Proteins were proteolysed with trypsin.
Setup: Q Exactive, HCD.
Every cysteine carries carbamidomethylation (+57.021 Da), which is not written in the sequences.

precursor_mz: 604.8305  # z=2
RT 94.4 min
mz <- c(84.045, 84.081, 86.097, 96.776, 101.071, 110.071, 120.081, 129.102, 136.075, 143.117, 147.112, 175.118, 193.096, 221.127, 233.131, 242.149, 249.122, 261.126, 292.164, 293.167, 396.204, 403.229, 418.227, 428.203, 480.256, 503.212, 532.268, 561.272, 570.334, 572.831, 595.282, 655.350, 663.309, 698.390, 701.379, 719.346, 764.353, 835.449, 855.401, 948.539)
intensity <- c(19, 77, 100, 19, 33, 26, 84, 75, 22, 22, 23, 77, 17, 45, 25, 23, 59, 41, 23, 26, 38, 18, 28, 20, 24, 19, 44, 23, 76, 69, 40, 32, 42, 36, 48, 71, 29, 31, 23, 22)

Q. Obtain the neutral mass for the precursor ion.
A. 1207.646 Da = 2 × (m/z − 1.00728).

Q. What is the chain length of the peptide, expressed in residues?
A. 11 amino acid residues.

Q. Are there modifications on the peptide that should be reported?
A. Yes. Modification entry: oxidation on M2.

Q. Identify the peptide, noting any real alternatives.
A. IM(+15.99)IHQPLGGAR [near certain]

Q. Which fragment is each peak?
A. 175.118 is y1, 570.334 is y6, 698.390 is y7, 835.449 is y8, 418.227 is y8 2+, 948.539 is y9, 261.126 is b2, 719.346 is b6-NH3, 233.131 is a2, 572.831 is parent-CH4SO 2+, 84.045 is imm Q-NH3, 86.097 is imm L/I, 101.071 is imm Q, 110.071 is imm H